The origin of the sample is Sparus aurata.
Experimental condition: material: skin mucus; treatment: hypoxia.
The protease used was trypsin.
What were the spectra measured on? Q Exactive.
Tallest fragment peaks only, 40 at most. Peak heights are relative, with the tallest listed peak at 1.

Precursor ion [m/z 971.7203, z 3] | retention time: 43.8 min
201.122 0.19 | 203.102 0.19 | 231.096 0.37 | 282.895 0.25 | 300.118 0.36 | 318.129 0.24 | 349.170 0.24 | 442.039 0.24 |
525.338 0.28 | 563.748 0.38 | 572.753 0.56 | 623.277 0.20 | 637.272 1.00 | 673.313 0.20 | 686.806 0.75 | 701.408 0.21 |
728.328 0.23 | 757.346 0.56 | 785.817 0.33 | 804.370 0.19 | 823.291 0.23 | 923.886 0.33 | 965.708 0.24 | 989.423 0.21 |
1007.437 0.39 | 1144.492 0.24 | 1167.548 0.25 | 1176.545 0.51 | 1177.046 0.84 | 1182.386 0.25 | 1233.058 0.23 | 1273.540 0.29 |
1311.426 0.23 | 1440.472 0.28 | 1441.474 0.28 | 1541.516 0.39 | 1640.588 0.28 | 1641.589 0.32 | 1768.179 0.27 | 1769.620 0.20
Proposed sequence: EQRVEDYSHEVTEEDEDEDDDSDK, probability 90%
PTMs: none
Formula: C115H169N31O58
Matched intensity: 65%
Backbone bonds with an ion: 11 of 23
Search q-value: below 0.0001
Taxon: Sparus aurata
Order not shown by the fragments: E1-D6, Y7-S8, E16-D17, E18-D21, S22-K24
Annotated peaks: 201.12 -> int(VT), 203.10 -> int(TE-CO), 231.10 -> int(TE), 349.17 -> y3, 563.75 -> b9-H2O(2+), 572.75 -> b9(2+), 637.27 -> b10(2+), 686.81 -> b11(2+), 728.33 -> b12-H2O(2+), 757.35 -> b6, 823.29 -> y7, 923.89 -> b15(2+), 965.71 -> parent-H2O(3+), 989.42 -> b8-H2O, 1007.44 -> b8, 1144.49 -> b9, 1182.39 -> y10, 1273.54 -> b10, 1311.43 -> y11, 1440.47 -> y12, 1441.47 -> y12 iso1, 1541.52 -> y13, 1640.59 -> y14, 1641.59 -> y14 iso1, 1769.62 -> y15